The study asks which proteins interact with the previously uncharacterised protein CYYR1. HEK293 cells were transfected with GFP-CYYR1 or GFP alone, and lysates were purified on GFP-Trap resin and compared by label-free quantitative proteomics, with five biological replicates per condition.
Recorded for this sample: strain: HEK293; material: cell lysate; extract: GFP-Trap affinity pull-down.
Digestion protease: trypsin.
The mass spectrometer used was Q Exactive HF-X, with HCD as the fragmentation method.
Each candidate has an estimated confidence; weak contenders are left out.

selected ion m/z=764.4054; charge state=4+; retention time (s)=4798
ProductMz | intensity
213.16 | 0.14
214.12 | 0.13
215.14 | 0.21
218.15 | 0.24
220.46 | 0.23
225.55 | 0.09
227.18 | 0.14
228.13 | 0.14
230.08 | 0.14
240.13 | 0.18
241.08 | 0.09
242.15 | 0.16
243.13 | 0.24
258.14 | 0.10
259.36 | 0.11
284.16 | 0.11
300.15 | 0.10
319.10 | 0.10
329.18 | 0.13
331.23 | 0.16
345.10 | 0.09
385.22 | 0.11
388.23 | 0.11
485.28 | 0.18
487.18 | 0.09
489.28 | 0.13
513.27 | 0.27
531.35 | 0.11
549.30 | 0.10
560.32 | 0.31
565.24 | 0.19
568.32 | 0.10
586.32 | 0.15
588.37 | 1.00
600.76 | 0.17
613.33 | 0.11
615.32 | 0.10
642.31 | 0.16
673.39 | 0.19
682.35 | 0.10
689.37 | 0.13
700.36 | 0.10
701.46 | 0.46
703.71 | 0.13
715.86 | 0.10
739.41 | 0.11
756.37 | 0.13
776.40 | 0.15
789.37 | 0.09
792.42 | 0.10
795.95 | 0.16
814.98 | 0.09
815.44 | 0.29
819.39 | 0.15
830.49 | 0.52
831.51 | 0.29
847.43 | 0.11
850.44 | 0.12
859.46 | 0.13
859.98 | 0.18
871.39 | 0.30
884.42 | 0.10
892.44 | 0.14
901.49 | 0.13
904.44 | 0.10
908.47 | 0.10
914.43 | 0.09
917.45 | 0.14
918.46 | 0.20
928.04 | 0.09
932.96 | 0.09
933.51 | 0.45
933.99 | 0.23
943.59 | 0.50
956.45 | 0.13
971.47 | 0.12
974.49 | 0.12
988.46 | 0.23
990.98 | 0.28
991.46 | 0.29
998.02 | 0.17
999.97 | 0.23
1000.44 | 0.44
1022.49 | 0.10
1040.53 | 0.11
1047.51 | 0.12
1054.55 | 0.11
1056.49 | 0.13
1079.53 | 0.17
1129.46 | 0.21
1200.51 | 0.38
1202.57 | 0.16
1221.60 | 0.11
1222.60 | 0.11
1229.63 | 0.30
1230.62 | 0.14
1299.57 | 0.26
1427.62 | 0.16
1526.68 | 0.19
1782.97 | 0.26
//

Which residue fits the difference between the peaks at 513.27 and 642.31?
With a residue mass of 129.04, glutamate (E) matches the gap of 129.04.

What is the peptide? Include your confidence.
RDIQENDEEAVQVKEQSILELGSLLAK [99%]

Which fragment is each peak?
215.14: LE-CO internal, 218.15: y(2), 227.18: IL internal, 228.13: VQ internal, 230.08: ND internal, 240.13: KE-H2O internal, 242.15: IQ internal, 243.13: LE internal, 258.14: KE internal, 300.15: EAV internal, 329.18: QSI internal, 331.23: y(3), 385.22: b(3), 485.28: a(4), 513.27: b(4), 531.35: y(5), 565.24: b(9)²⁺, 588.37: y(6), 600.76: b(10)²⁺, 642.31: b(5), 701.46: y(7), 756.37: b(6), 819.39: b(14)-NH3²⁺, 830.49: y(8), 871.39: b(7), 892.44: b(15)²⁺, 928.04: y(17)²⁺, 943.59: y(9), 956.45: b(16)²⁺, 990.98: b(17)-H2O²⁺, 991.46: b(17)-NH3²⁺, 999.97: b(17)²⁺, 1000.44: b(8), 1047.51: b(18)-H2O²⁺, 1129.46: b(9), 1200.51: b(10), 1299.57: b(11), 1427.62: b(12)

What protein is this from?
26S proteasome non-ATPase regulatory subunit 11 (PSMD11, O00231), residues 33 to 59.

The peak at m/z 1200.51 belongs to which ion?
The m/z 1200.51 peak is b(10), meaning the first 10 residues (RDIQENDEEA), charge 1+.

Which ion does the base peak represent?
The peak at m/z 588.37 belongs to y(6), i.e. the last 6 residues (GSLLAK), charge 1+.